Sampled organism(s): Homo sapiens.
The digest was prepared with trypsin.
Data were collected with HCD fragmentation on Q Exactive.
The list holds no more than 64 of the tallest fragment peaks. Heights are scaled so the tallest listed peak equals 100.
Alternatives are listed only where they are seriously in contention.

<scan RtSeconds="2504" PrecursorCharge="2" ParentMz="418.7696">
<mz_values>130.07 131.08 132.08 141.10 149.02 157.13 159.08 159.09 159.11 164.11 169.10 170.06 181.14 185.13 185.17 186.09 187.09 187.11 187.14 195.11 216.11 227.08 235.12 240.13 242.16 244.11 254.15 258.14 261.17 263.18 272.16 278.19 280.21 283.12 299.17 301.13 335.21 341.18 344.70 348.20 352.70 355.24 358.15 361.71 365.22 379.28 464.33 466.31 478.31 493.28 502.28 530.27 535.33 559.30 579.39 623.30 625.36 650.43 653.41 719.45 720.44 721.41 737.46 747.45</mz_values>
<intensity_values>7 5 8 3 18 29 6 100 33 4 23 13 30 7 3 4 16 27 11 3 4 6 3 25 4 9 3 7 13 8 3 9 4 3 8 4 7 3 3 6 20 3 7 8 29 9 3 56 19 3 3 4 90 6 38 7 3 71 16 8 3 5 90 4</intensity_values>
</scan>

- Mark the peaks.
  131.08 int SA-CO
157.13 int AL-CO
159.08 int SA
159.11 a2
164.11 y1-NH3
169.10 b2-H2O
181.14 y1
185.13 int AL
187.11 b2
240.13 b3-H2O
254.15 int SAL-H2O
258.14 b3
263.18 y2-NH3
272.16 int SAL
280.21 y2
379.28 y3
466.31 y4
579.39 y5
650.43 y6
719.45 y7-H2O
720.44 y7-NH3
737.46 y7

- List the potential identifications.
  VSALSVVR(+6.02) (high)

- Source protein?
  Electrogenic aspartate/glutamate antiporter SLC25A13, mitochondrial (SLC25A13, Q9UJS0), residues 468 to 475.

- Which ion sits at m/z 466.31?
  m/z 466.31 represents y4, namely the last 4 residues (SVVR), charge 1+.

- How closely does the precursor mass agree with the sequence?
  We calculate m/z 418.7684, so the error is +2.8 ppm.